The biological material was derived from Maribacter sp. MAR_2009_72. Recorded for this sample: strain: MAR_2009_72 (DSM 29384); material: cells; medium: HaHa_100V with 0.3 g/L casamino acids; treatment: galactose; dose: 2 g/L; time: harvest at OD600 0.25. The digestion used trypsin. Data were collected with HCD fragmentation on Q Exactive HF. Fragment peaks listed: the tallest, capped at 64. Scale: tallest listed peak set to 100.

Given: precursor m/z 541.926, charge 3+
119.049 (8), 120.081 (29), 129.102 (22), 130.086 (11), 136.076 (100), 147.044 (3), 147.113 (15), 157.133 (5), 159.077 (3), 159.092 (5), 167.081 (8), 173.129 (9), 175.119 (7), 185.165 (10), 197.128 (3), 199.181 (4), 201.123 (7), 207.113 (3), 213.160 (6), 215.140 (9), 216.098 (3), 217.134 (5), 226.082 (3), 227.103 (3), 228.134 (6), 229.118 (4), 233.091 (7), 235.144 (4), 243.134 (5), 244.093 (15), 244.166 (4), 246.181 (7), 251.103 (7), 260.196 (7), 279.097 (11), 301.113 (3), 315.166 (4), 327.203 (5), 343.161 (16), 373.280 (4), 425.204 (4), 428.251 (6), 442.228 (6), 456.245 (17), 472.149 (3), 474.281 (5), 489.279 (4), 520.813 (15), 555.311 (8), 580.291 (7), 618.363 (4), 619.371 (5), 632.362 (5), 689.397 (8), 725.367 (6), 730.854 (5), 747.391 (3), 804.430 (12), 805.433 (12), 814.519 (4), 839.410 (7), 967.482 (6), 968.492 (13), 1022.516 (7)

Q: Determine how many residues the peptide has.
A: Residues: 15.

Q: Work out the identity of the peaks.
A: y1 +K at 147.113; y2 +V at 246.181; y6 at 632.362; y7 +D at 747.391; y10 +GAF at 1022.516; y11²⁺ +H at 580.291; y14²⁺ +DSV at 730.854; b2 +YD at 279.097; y1-H2O at 129.102; y1-NH3 at 130.086; a2 at 251.103; immonium F at 120.081; immonium Y at 136.076

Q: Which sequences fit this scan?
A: YDSVHGAFDGTVEVK
Confidence: secure

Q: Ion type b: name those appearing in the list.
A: b2.